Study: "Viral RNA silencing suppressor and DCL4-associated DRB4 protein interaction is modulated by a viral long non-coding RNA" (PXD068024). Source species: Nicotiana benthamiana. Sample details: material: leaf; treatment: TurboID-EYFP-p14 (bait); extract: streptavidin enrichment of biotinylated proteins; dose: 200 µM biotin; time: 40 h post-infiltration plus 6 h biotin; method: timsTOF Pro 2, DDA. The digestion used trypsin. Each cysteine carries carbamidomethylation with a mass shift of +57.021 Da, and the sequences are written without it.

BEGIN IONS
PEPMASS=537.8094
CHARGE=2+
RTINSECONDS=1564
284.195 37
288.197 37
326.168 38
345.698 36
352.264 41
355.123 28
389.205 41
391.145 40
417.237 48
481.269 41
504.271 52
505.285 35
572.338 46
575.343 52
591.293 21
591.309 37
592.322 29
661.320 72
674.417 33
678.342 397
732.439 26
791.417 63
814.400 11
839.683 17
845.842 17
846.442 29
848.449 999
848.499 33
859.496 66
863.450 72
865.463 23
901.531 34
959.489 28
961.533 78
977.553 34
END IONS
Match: LLGLSSSEIR [99%]
PTMs: none | Explained intensity: 67% | Neutral mass: 1073.604 Da | Residues the ladder does not order: S7-R10
Ion assignments:
ion	m/z
y8	848.449
y6	678.342
y9	961.533
y6-NH3	661.320
y7	791.417
y4	504.271
y9++	481.269
internal SSSE	391.145
b3	284.195
y5	591.309